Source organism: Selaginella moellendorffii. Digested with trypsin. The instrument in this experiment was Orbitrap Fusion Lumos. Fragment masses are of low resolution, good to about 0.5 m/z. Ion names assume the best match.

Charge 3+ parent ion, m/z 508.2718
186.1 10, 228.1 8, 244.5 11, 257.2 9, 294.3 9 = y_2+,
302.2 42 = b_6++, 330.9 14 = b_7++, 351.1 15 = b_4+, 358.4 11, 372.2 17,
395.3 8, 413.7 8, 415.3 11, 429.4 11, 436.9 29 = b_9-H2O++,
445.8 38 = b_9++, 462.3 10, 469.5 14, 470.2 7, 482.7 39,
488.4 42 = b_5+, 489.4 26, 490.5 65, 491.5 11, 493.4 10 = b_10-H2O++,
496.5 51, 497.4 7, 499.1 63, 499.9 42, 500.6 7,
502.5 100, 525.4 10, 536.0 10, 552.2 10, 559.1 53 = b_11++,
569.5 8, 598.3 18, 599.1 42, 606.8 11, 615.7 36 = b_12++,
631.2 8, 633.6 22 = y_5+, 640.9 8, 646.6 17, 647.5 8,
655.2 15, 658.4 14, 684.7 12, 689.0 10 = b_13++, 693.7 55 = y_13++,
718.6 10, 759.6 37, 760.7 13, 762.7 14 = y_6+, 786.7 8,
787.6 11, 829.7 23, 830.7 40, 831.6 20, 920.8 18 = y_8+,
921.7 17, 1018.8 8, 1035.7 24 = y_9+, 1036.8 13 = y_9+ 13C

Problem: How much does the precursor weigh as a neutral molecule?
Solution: Evaluating 3 × (m/z − 1.00728) gives 1521.794 Da.

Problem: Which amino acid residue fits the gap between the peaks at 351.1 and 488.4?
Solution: gap=137.3; residue=histidine (H); residue mass=137.1

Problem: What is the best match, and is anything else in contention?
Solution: HGGVHDGTELILFK
Estimated confidence: very strong

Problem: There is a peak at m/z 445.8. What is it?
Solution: The ion b_9++ gives the peak at m/z 445.8; it corresponds to the first 9 residues (HGGVHDGTE), charge 2+.

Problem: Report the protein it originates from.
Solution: Uncharacterized protein (SELMODRAFT_140053, D8QNI7), residues 392 to 405; it is shared, with other genes numbering 1.